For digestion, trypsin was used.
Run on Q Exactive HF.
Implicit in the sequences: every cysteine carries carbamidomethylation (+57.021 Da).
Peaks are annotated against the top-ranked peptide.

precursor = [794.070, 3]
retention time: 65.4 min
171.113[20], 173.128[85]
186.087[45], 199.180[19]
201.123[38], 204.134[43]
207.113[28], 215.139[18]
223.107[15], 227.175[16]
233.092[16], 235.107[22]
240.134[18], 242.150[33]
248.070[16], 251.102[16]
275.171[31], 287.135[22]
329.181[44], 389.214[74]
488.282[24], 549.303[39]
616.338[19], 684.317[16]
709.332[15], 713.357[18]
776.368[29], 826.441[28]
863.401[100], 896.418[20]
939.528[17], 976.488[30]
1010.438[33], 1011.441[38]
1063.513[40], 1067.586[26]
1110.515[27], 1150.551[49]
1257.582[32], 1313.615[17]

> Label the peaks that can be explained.
204.13 y2 +GK | 275.17 y3 +A | 389.21 y4 +N | 488.28 y5 +V | 616.34 y6 +Q | 776.37 y7 +C | 863.40 y8 +S | 976.49 y9 +L | 1063.51 y10 +S | 1150.55 y11 +S | 1313.62 y12 +Y | 186.09 b2 +GQ | 287.14 b3 +T | 713.36 b7 | 826.44 b8 +L | 939.53 b9 +L | 1067.59 b11 +GA | 684.32 y13-NH3++ | 171.11 int LG | 173.13 int SL-CO | 199.18 int LL-CO | 201.12 int SL | 207.11 int AY-CO | 223.11 int YS-CO | 227.18 int LL | 233.09 int YS-H2O | 235.11 int AY | 242.15 int QL | 248.07 int SC | 251.10 int YS

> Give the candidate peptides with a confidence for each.
  GQTGQQLLLGAYSSLSCQVNAGK (confident)